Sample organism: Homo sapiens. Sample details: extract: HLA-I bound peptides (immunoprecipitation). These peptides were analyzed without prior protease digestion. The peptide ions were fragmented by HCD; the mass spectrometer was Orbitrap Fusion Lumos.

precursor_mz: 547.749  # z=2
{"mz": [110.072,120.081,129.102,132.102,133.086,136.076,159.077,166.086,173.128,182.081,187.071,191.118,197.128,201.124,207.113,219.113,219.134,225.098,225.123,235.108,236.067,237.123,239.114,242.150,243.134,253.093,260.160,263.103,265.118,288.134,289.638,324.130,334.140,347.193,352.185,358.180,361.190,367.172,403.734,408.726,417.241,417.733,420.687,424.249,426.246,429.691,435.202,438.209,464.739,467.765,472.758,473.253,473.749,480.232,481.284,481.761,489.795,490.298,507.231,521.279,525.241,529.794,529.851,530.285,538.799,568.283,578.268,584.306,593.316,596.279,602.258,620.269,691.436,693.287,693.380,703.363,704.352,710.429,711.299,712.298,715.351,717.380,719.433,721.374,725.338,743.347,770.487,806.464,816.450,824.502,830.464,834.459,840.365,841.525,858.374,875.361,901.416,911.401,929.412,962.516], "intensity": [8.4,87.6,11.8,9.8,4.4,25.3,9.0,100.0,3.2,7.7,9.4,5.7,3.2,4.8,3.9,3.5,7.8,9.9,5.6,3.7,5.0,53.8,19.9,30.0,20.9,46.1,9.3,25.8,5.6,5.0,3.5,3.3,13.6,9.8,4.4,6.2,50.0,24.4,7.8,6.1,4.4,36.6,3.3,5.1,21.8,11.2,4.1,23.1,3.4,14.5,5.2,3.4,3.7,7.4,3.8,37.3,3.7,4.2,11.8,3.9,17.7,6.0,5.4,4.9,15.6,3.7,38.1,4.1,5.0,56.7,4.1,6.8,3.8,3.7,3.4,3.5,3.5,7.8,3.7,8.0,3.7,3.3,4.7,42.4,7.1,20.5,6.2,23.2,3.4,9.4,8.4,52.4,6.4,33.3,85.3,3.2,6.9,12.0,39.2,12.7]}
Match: THQASAFDAF (confidence 99%)
Modified residues: none
Matched intensity: 48%
Bond coverage: 8 of 9
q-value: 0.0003
From protein: Zinc finger CCHC domain-containing protein 24 (ZCCHC24, Q8N2G6)
Organism: Homo sapiens
Stretches of unproven order: T1-H2
Fragment assignments: 166.086 (y1), 237.123 (y2), 239.114 (b2), 367.172 (b3), 438.209 (b4), 525.241 (b5), 596.279 (b6), 743.347 (b7), 858.374 (b8), 429.691 (b8++), 929.412 (b9), 219.113 (y2-H2O), 334.140 (y3-H2O), 507.231 (b5-H2O), 578.268 (b6-H2O), 289.638 (b6-H2O++), 725.338 (b7-H2O), 840.365 (b8-H2O), 420.687 (b8-H2O++), 911.401 (b9-H2O), 568.283 (a6), 715.351 (a7), 901.416 (a9), 159.077 (int(AS)), 187.071 (int(DA)), 235.108 (int(FD-CO)), 263.103 (int(FD)), 110.072 (H immonium), 120.081 (F immonium)
Looks chimeric with: DHARLQLQL [z=2] - 132.102 (y1), 253.093 (b2), 260.160 (y2), 324.130 (b3), 480.232 (b4), 593.316 (b5), 721.374 (b6), 770.487 (y6), 834.459 (b7), 841.525 (y7), 962.516 (b8)